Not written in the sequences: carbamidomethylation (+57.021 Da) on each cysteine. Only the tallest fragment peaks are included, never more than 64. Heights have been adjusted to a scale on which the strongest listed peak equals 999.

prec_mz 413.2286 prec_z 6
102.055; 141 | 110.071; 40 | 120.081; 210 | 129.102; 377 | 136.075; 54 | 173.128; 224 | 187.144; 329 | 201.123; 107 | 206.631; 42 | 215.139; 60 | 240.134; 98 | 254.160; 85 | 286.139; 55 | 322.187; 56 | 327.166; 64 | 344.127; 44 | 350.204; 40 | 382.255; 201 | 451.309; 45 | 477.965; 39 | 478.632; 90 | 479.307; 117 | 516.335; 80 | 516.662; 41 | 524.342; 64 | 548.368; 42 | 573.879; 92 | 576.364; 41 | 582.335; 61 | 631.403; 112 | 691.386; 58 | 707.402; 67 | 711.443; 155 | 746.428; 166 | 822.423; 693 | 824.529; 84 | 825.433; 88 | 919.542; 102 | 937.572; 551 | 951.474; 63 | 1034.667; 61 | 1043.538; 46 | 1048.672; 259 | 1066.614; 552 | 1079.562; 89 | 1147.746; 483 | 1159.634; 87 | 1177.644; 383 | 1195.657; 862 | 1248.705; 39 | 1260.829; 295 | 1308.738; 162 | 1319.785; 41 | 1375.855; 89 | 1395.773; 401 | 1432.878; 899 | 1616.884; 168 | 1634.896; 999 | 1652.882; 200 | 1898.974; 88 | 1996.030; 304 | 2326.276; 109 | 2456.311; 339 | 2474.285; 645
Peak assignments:
mz,ion
322.19,y2
582.34,y4
937.57,y7
1066.61,y8
1195.66,y9
1308.74,y10
1395.77,y11
1898.97,y15
1996.03,y16
254.16,b2
382.26,b3
479.31,b4
576.36,b5
707.40,b6
822.42,b7
951.47,b8
1079.56,b9
1177.64,y9-18
1634.90,y13-18
548.37,a5
173.13,SL-28 internal
201.12,SL internal
344.13,PMD internal
102.06,imm E
120.08,imm F
Putative peptide: PRKPPMDEKSLEEARKIFRF, probability 0.98
Calculated mass: 2473.3264 Da | Explained intensity: 52% | Protein: Glutathione S-transferase A1 (GSTA1, P08263) | Protein positions: 203-222 | Organism: Homo sapiens | Stretches of unproven order: P1-R2, A14-K16, I17-F18, R19-F20

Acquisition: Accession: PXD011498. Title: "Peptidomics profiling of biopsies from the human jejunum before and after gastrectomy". Taxonomy: Homo sapiens. Sample conditions: material: jejunum biopsy tissue; extract: peptides, guanidine HCl homogenate, acetonitrile precipitation, HLB solid phase extraction, reduced and alkylated. The experiment did not involve protease digestion of the sample. Acquired on Q Exactive.